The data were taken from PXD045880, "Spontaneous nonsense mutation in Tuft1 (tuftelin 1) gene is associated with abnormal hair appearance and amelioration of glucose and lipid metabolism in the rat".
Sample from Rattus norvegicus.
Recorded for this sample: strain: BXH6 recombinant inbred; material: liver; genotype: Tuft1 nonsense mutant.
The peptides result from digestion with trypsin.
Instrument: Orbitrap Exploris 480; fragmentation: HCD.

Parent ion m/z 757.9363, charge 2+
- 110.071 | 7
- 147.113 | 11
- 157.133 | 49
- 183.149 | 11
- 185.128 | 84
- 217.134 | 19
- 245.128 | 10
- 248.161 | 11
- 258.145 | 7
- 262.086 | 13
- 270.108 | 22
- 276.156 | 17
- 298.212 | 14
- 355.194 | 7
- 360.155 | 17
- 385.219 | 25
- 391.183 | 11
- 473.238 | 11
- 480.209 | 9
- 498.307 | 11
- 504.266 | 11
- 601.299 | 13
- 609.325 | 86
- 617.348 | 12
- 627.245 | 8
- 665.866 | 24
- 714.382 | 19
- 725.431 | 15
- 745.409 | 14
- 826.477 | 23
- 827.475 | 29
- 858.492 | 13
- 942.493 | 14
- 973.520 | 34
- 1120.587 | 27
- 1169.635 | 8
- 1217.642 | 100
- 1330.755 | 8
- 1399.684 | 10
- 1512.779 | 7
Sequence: AILPFDIQIIDEK, 90%
Chemical formula: C71H115N15O21; Monoisotopic mass: 1513.8392 Da; Matched intensity: 72%; Backbone bonds with an ion: 11 of 12; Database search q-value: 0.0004; Species: Rattus norvegicus; Stretches of unproven order: A1-I2
Interpreted peaks: 147.113: y1, 276.156: y2, 391.183: y3, 504.266: y4, 617.348: y5, 745.409: y6, 858.492: y7, 973.520: y8, 1120.587: y9, 1217.642: y10, 609.325: y10²⁺, 665.866: y11²⁺, 185.128: b2, 298.212: b3, 258.145: y2-H2O, 157.133: a2, 217.134: internal PF-CO, 245.128: internal PF, 360.155: internal PFD, 473.238: internal LPFD, 601.299: internal PFDIQ, 714.382: internal PFDIQI